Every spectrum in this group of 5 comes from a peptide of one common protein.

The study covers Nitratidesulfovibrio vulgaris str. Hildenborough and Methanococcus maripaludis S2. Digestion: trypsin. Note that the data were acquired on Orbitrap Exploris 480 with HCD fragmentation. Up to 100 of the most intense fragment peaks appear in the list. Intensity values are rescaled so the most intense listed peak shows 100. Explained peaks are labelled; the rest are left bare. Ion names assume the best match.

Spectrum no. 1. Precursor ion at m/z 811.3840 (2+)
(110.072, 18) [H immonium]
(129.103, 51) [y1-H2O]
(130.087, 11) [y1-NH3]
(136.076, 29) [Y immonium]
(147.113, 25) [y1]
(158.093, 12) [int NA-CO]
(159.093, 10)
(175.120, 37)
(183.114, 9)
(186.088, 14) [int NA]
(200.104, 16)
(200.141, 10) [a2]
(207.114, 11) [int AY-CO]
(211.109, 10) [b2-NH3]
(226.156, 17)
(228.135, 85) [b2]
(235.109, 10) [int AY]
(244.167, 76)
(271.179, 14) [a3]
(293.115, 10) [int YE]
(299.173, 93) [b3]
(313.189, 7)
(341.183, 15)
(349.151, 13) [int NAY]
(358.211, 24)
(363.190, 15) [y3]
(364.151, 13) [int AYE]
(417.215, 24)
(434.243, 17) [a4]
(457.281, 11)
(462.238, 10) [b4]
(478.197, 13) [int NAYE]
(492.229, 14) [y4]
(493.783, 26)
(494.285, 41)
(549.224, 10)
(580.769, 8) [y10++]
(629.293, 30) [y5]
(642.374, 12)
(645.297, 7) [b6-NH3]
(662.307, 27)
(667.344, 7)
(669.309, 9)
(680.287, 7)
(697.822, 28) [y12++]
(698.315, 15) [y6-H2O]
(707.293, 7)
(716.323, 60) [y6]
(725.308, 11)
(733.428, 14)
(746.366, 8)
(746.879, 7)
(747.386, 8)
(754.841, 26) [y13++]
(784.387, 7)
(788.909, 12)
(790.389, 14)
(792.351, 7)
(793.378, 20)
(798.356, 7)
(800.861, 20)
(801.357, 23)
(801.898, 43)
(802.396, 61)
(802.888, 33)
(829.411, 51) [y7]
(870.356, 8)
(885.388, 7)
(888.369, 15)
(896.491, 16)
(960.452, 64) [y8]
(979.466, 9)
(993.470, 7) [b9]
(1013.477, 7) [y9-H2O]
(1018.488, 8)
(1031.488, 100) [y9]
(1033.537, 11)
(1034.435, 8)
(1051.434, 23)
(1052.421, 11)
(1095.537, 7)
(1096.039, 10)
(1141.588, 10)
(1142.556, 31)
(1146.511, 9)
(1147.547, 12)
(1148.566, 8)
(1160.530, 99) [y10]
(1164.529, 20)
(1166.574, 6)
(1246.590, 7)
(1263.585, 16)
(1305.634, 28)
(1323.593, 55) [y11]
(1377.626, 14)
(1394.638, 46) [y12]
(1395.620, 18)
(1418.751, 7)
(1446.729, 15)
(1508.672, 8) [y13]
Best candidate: INAYEAMLSHESEK
Certainty: 99%
Other possibilities: nothing close
Probably co-isolated: EGTWNHYYIVNPK/2 at m/z 810.90, with 244.167 [y2], 358.211 [y3], 457.281 [y4], 725.308 [b6], 733.428 [y6], 888.369 [b7], 896.491 [y7], 1051.434 [b8], 1263.585 [b10], 1377.626 [b11]

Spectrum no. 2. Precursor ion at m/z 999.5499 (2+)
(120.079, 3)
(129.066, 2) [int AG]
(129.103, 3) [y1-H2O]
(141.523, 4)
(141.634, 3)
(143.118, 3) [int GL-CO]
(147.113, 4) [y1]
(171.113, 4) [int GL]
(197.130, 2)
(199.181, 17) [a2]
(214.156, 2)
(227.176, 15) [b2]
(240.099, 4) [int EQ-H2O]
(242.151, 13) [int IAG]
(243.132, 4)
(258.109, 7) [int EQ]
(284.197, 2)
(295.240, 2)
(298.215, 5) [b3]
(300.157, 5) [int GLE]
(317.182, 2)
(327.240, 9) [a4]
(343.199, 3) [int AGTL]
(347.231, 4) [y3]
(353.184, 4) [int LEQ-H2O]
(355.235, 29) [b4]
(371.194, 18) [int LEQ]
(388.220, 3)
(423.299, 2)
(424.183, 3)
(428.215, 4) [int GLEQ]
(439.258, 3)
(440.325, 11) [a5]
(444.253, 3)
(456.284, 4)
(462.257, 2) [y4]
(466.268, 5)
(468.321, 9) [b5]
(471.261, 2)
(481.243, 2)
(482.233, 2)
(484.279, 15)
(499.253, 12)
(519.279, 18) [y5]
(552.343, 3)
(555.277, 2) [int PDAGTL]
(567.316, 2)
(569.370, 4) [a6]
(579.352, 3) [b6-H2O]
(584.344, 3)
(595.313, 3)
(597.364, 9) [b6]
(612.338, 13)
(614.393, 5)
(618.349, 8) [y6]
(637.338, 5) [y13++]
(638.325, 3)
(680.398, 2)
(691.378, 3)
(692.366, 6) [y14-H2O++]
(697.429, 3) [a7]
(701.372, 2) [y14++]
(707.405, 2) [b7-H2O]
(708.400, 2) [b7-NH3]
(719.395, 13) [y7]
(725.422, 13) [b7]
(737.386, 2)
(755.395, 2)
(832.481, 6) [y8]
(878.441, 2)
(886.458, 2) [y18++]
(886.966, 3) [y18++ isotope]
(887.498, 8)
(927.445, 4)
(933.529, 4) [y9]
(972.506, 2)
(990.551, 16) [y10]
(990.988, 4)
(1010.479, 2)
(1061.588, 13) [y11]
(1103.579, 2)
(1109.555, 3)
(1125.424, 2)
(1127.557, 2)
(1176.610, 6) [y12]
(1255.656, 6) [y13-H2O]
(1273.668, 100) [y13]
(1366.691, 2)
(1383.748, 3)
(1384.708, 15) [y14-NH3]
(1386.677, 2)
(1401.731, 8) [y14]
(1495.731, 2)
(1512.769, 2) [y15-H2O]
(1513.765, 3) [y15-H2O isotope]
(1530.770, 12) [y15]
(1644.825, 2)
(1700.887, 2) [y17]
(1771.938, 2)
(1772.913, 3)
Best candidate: IIAGLEQPDAGTLTVGDTVK
Certainty: 99%
Other possibilities: nothing close

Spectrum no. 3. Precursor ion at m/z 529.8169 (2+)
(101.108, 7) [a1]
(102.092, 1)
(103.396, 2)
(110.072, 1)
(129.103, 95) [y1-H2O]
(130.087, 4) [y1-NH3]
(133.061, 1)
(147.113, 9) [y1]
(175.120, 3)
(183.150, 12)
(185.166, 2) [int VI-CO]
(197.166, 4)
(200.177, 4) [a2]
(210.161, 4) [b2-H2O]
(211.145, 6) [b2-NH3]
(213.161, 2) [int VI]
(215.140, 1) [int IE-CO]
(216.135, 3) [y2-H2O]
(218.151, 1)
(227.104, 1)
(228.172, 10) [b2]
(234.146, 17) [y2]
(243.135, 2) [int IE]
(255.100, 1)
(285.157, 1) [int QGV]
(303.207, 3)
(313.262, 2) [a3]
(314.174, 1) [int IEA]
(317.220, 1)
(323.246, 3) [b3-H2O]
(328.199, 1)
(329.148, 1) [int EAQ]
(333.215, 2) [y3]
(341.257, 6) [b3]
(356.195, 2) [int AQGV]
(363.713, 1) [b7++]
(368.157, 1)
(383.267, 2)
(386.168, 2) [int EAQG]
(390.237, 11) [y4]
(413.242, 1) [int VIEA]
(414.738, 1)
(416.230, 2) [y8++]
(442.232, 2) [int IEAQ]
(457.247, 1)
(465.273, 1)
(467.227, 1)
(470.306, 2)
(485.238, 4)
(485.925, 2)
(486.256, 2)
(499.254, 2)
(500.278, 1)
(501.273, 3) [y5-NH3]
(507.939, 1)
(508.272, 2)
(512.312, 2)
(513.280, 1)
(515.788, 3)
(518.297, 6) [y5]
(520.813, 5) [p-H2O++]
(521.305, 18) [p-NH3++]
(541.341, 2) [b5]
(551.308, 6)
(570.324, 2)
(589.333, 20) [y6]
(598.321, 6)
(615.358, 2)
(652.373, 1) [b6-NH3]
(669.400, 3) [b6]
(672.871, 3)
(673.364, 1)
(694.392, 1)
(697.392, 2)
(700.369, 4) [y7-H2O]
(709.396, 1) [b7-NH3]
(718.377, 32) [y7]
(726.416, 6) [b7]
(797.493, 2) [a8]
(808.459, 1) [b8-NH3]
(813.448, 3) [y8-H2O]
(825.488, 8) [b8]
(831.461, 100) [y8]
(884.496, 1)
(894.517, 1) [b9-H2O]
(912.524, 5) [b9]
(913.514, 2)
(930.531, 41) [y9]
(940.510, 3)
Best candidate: KVIEAQGVSK
Certainty: 99%
Other possibilities: nothing close

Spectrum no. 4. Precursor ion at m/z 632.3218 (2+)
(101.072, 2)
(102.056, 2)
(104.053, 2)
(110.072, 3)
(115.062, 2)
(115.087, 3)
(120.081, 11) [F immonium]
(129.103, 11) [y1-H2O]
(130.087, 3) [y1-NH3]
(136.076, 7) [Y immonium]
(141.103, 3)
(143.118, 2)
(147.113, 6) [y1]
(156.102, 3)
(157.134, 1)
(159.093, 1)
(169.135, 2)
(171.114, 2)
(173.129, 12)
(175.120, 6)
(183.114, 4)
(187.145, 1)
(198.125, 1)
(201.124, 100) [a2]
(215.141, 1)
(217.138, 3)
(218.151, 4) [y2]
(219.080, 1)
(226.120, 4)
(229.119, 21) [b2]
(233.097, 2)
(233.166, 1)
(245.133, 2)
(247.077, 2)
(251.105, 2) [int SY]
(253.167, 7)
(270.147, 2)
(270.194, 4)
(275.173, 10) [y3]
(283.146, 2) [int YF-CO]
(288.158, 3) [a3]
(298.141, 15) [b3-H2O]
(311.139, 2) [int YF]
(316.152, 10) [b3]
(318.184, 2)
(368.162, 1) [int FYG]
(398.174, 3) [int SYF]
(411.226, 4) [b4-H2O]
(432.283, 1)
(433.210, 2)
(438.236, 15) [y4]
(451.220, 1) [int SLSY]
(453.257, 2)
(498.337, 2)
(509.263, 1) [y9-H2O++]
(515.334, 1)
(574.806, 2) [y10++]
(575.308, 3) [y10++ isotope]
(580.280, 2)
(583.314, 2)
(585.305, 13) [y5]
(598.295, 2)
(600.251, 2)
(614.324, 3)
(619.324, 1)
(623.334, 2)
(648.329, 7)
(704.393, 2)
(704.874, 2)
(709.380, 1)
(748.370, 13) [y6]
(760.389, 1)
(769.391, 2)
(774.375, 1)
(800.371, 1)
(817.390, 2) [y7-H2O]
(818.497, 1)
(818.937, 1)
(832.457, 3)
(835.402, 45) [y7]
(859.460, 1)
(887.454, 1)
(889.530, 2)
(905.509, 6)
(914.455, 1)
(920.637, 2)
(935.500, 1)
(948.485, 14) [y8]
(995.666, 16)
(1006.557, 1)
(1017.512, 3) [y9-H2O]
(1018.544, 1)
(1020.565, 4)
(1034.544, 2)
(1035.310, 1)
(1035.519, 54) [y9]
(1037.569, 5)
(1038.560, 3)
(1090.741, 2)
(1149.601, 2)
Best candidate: DISLSYFYGAK
Certainty: 99%
Other possibilities: nothing close

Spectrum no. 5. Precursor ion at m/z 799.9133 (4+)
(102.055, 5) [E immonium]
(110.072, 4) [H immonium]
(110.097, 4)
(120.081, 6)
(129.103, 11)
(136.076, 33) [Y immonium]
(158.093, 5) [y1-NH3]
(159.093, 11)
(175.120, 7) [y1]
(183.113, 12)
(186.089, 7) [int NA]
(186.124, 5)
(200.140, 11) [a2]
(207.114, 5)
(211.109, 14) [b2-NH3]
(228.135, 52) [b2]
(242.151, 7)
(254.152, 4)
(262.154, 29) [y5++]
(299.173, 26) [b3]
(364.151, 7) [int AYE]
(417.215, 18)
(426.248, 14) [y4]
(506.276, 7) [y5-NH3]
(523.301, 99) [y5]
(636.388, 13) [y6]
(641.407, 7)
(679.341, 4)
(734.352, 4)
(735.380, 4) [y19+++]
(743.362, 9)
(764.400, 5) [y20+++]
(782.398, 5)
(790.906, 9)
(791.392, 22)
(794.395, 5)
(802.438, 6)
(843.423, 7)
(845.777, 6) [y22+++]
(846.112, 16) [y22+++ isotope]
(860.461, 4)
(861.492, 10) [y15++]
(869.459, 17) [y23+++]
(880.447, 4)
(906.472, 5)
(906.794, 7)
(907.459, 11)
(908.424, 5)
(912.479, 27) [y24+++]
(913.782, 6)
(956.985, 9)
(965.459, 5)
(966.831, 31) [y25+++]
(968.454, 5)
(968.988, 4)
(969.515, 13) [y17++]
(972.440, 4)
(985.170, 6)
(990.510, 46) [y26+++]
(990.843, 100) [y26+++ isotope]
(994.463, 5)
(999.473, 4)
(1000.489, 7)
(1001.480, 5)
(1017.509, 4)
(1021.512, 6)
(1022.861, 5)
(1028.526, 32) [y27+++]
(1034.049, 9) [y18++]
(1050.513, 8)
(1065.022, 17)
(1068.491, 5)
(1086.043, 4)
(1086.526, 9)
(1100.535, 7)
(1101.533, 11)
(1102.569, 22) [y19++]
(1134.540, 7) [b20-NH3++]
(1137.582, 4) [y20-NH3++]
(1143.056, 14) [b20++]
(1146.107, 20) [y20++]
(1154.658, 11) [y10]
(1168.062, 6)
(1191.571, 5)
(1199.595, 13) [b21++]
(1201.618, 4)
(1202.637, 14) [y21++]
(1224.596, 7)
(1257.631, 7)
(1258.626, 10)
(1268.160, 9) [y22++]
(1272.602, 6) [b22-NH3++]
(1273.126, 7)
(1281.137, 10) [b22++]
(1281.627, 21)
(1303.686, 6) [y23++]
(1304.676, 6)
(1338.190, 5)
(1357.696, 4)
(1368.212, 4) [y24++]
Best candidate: INAYEAMLSHESEKRAPDLEIYIPPGPR
Certainty: 99%
Other possibilities: nothing close

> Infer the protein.
Energy-dependent translational throttle protein EttA (ettA, Q728L7, Nitratidesulfovibrio vulgaris).

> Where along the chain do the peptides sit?
DISLSYFYGAK (27-37), INAYEAMLSHESEK (296-309), INAYEAMLSHESEKRAPDLEIYIPPGPR (296-323), KVIEAQGVSK (327-336), IIAGLEQPDAGTLTVGDTVK (373-392).

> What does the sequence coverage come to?
69 of 560 amino acid residues (12%).